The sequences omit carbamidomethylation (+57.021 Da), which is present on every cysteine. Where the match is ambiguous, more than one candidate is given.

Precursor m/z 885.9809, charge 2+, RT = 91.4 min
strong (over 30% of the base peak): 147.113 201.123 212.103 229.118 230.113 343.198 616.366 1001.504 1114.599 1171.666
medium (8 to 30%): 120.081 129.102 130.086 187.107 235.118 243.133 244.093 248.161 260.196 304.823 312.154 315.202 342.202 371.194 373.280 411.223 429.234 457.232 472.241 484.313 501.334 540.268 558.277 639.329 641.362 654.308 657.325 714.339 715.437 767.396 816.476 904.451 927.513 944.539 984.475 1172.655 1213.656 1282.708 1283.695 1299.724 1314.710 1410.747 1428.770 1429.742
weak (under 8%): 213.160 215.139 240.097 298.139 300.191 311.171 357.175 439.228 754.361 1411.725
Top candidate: (carb)-SVIEQGGIQTVDQLIK (0.99)
Mods: carbamylation on the N-terminus
Elemental formula: C76H131N21O27
Theoretical neutral mass: 1769.9523 Da
Error: -2.9 ppm
Matched intensity: 62%
Backbone bonds with an ion: 14 of 15
From protein: Programmed cell death 6-interacting protein (PDCD6IP, Q8WUM4)
Residues: 423-438
Precursor neutral mass: 1769.947 Da
Residues the ladder does not order: S1-V2
Assignments: y1 = 147.113, y2 = 260.196, y3 = 373.280, y4 = 501.334, y5 = 616.366, y6 = 715.437, y7 = 816.476, y8 = 944.539, y11 = 1171.666, y12 = 1299.724, y13 = 1428.770, b2 = 230.113, b3 = 343.198, b4 = 472.241, b6 = 657.325, b7 = 714.339, y1-H2O = 129.102, y1-NH3 = 130.086, y4-NH3 = 484.313, y8-NH3 = 927.513, y12-NH3 = 1282.708, y12-H2O++ = 641.362, y13-H2O = 1410.747, b2-H2O = 212.103, a3 = 315.202, TV internal = 201.123, VI internal = 213.160, IE-CO internal = 215.139, IE internal = 243.133, DQ internal = 244.093, VIE internal = 342.202, DQL internal = 357.175, IEQ internal = 371.194

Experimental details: Organism(s): Homo sapiens. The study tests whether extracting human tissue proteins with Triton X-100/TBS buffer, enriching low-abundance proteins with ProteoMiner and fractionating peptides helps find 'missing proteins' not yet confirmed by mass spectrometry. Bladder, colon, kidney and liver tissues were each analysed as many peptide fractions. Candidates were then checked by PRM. Experimental condition: material: liver tissue; method: LC-MS/MS, Q Exactive HF. Digestion of the proteins employed trypsin. Fragmentation | HCD.